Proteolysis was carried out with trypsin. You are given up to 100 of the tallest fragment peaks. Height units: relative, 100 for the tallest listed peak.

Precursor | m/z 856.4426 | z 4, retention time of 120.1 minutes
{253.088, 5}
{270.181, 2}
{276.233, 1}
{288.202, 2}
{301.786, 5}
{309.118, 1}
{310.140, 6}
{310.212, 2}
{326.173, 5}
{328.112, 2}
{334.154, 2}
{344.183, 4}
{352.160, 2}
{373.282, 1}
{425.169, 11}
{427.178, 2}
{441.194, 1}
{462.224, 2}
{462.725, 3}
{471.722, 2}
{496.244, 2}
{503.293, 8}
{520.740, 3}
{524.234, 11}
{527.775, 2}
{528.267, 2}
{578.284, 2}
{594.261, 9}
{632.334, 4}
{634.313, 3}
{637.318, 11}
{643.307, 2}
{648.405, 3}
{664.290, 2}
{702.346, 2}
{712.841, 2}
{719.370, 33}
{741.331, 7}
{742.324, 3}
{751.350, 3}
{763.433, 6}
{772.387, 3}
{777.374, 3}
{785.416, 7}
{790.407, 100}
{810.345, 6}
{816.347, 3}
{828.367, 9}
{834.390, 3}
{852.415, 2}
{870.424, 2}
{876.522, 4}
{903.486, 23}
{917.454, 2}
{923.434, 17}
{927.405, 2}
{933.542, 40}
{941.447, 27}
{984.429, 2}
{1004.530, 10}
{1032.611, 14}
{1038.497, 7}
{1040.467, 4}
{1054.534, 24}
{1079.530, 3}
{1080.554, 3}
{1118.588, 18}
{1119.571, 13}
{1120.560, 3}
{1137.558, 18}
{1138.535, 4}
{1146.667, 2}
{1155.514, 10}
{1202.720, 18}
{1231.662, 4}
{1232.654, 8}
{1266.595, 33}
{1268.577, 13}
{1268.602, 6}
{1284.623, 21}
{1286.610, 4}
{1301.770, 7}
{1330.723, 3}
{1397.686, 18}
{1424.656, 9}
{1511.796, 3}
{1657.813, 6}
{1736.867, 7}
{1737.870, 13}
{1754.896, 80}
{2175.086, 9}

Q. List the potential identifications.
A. DHVNQFSIITELLGTPPDDVINTIASENTLR 0.99

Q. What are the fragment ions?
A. {"y7": 790.407, "y16": 1754.896, "y6": 719.370, "b11-18": 1266.595, "b8": 941.447, "b9": 1054.534, "y8": 903.486, "b11": 1284.623, "b12": 1397.686, "b10-18": 1137.558, "y10": 1118.588, "b8-18": 923.434, "y16-17": 1737.870, "int. PPDDVI": 637.318, "int. PPDD": 425.169, "int. PPDDV": 524.234, "y9": 1004.530, "b7": 828.367, "b5": 594.261, "b20-17": 2175.086, "y4": 503.293, "y23-18^2": 1232.654, "y16-18": 1736.867, "b19-17^2": 1038.497, "b6": 741.331, "b7-18": 810.345, "y15": 1657.813, "int. PPD": 310.140, "b2": 253.088, "y5": 632.334, "int. ITE": 344.183, "y11": 1231.662, "b10-17": 1138.535, "b11-17^2": 634.313, "y7-18": 772.387, "y12": 1330.723, "b3": 352.160, "b8-18^2": 462.224, "y6-17": 702.346, "b10^2": 578.284, "b3-18": 334.154, "int. PDD": 328.112, "b9^2": 527.775, "y2": 288.202}
Likely co-fragmented peptide: VEPIDDM[Oxidation]PAGNIVGLVGIDQFLLK, charge 3, m/z 857.12; its peaks: b3 326.173, y3 373.282, y5 648.405, y6 763.433, b7 816.347, y7 876.522, y8 933.542, b9 984.429, y9 1032.611, y11 1202.720, b12 1268.577